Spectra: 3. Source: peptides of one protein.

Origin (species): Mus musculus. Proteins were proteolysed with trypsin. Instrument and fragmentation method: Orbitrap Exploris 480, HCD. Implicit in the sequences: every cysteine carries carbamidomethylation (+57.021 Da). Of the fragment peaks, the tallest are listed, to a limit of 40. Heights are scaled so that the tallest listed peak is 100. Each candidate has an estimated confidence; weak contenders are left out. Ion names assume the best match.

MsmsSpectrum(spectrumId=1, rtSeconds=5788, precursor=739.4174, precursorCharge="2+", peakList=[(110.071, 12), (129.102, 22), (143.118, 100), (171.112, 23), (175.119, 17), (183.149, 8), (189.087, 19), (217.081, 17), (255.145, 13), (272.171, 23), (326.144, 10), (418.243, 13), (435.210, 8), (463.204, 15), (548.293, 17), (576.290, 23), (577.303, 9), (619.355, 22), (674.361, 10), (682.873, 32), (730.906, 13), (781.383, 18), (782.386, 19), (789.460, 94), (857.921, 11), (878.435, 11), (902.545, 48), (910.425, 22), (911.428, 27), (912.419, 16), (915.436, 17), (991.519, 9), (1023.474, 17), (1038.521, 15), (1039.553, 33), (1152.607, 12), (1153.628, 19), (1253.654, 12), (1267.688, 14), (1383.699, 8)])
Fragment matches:
175.119,y1 +R
272.171,y2 +P
619.355,y5 +SFI
789.460,y7 +GI
902.545,y8 +I
1267.688,y11 +NNH
682.873,y12++ +P
576.290,b5
255.145,y2-NH3
674.361,y12-NH3++
183.149,a2
548.293,a5
730.906,prec-NH3++
326.144,int PNN
463.204,int PNNH
110.071,imm. H
Rank 1: LPNNHIGISFIPR [secure]
Further peaks fit a co-eluting peptide: GLSEDTTEETLKESFEGSVR (3+, m/z 738.68): b2 171.112, y4 418.243, y7 781.383, y8 910.425, y9 1038.521

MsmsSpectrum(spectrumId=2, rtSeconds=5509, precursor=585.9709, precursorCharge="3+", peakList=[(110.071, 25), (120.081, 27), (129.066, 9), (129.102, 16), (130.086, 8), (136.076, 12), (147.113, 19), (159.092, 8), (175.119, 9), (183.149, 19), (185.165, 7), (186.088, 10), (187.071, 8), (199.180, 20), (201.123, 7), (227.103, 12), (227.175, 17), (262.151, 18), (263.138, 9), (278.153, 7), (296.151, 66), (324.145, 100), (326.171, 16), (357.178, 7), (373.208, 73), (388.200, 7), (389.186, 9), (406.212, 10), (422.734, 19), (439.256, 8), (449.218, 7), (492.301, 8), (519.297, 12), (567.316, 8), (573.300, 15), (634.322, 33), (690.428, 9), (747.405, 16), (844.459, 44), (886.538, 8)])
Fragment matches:
147.113,y1 +K
278.153,y2 +M
406.212,y3 +Q
519.297,y4 +I
634.322,y5 +D
747.405,y6 +I
844.459,y7 +P
422.734,y7++
227.175,b2 +IL
129.102,y1-H2O
130.086,y1-NH3
388.200,y3-H2O
389.186,y3-NH3
199.180,a2
326.171,int PID
357.178,int DIQ
439.256,int PIDI
567.316,int PIDIQ
Rank 1: ILAQDGEGQPIDIQMK [secure]

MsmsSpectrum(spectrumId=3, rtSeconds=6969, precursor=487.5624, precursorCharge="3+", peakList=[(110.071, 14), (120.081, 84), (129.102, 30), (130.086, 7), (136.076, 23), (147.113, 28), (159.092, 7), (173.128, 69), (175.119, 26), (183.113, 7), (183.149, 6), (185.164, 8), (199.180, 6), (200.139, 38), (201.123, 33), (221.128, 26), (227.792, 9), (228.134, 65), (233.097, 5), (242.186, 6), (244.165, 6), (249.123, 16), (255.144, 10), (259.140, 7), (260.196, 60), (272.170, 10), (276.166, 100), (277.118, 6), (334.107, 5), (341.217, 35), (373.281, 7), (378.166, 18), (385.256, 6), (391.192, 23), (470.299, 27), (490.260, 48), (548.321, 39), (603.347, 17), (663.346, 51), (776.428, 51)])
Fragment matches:
175.119,y1 +R
276.166,y2 +T
391.192,y3 +D
490.260,y4 +V
603.347,y5 +I
249.123,b2 +TF
378.166,b3 +E
259.140,y2-NH3
221.128,a2
334.107,int MSD
120.081,imm. F
Rank 1: TFEMSDFIVDTR [secure]

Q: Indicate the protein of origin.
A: Filamin-B (Flnb, Q80X90).